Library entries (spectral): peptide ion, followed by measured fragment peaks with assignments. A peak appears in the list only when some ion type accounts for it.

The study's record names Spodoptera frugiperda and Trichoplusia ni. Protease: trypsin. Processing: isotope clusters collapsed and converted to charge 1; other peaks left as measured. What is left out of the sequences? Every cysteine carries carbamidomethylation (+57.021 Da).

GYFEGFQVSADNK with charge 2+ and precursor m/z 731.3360
```text
120.081; 81 imm. F
129.102; 33 y1-18
136.076; 28 imm. Y
147.112; 6 y1
193.097; 68 a2
221.092; 28 b2
249.124; 24 int FE-28
261.155; 29 y2
277.119; 31 int FE
333.155; 14 int GFQ
334.142; 13 int FEG
368.160; 7 b3
376.182; 17 y3
447.219; 16 y4
534.252; 57 y5
633.323; 38 y6
744.357; 18 y7-17
761.380; 25 y7
908.448; 24 y8
965.473; 100 y9
1076.495; 7 y10-18
1094.508; 54 y10
1241.577; 21 y11
```
Assignment confidence: 0.99

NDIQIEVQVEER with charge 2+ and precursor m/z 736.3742
```text
175.119; 8 y1
230.077; 62 b2
242.151; 39 int IQ
343.160; 29 b3
471.220; 15 b4
888.443; 82 y7
1001.527; 100 y8
1112.547; 13 y9-17
1129.595; 56 y9
```
Assignment confidence: 0.99